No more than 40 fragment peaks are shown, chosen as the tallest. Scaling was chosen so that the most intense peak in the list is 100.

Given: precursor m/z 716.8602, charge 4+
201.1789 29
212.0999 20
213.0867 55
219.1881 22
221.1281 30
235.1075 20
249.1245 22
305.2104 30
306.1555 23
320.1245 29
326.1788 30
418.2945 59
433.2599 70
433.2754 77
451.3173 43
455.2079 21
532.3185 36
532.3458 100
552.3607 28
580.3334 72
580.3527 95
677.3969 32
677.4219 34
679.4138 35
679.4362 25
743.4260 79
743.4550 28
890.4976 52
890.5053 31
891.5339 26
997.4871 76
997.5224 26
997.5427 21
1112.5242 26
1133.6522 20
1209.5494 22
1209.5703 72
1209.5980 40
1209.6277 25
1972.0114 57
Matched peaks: 306.16 (y2+) | 997.49 (y9+) | 1112.52 (y10+) | 1209.57 (y11+) | 418.29 (b1+) | 532.35 (b2+) | 743.43 (b4+) | 890.51 (b5+) | 320.12 (int DFG) | 305.21 (cleaved tag)
Candidates, best first: {"[iTRAQ8plex]-INPNFFVDFGAEPDGPSLAHEMR": 0.90}
Modified residues: an iTRAQ 8-plex tag on the N-terminus | Elemental formula: C122[13C]7H190N33[15N]O38S | Calculated monoisotopic mass: 2863.3906 Da | Precursor error: +7.4 ppm | Matched intensity: 32% | Cleavages seen: 8 of 22 | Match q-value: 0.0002 | Precursor neutral mass: 2863.412 Da | Residues the ladder does not order: P3-N4, F6-E12, G15-E21, M22-R23

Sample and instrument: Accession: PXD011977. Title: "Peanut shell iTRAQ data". The analysed material came from Arachis hypogaea. Sample details: run type: fraction series; material: shell; extract: high-pH reversed-phase peptide fraction; itraq channels: mixed treatment conditions. Proteolysis: trypsin. Recorded on TripleTOF 5600.